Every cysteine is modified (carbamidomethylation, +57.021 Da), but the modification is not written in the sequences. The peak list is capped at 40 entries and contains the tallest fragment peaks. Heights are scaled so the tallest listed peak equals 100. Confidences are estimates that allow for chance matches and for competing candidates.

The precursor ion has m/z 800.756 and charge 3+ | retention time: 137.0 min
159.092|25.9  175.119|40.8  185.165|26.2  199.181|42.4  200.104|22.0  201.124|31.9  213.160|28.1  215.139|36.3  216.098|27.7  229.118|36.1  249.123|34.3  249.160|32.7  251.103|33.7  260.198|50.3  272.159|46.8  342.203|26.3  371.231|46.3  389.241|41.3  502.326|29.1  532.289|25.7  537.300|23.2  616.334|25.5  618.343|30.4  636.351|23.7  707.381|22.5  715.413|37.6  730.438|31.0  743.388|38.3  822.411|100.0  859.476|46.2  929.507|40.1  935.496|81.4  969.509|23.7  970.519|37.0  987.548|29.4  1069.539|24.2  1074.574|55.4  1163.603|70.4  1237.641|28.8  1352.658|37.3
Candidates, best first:
  AQIHSVADLLDYSQEDLIEIK - 99%
Chemical formula: C106H170N26O37
Calculated mass: 2399.2220 Da
Share of listed intensity explained: 63%
Backbone bonds with an ion: 14 of 20
Identified fragments: 260.198 = y2; 389.241 = y3; 502.326 = y4; 730.438 = y6; 859.476 = y7; 987.548 = y8; 1074.574 = y9; 1237.641 = y10; 1352.658 = y11; 200.104 = b2; 636.351 = b6; 707.381 = b7; 822.411 = b8; 935.496 = b9; 1163.603 = b11; 371.231 = y3-H2O; 970.519 = y8-NH3; 618.343 = b6-H2O; 201.124 = internal-DL-CO; 216.098 = internal-SQ; 229.118 = internal-DL; 251.103 = internal-YS; 342.203 = internal-DLL

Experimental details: enzyme=trypsin. Data acquired on Q Exactive.